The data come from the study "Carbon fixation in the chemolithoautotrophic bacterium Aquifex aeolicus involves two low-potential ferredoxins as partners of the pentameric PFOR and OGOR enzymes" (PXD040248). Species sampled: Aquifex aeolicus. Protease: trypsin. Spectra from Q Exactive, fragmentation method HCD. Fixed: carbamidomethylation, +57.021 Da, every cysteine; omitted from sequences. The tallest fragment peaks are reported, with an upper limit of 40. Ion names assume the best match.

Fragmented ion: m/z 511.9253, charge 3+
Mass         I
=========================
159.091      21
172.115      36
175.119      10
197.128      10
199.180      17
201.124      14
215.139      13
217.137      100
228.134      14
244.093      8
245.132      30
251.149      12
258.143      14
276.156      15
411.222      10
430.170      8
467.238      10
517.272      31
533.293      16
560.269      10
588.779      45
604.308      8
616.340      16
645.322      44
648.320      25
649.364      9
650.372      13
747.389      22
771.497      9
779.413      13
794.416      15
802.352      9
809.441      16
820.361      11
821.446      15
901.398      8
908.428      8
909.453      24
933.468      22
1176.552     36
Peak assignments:
159.091,W immonium
217.137,a2
228.134,IGG internal
244.093,GGE internal
245.132,b2
258.143,y2-H2O
276.156,y2
430.170,GGEW internal
467.238,y7^2
533.293,y4
560.269,y9^2
588.779,y10^2
645.322,y11^2
648.320,y5
747.389,y6
933.468,y7
1176.552,y10
Assignment: MLIGGEWVDKEEK 99%
Molecular formula: C68H108N16O22S; Calculated monoisotopic mass: 1532.7545 Da; Backbone bonds with an ion: 8 of 12; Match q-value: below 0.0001; Source protein: Aldehyde dehydrogenase (aldH1, O66573); Location: 6-18; Taxon: Aquifex aeolicus; Precursor neutral mass: 1532.754 Da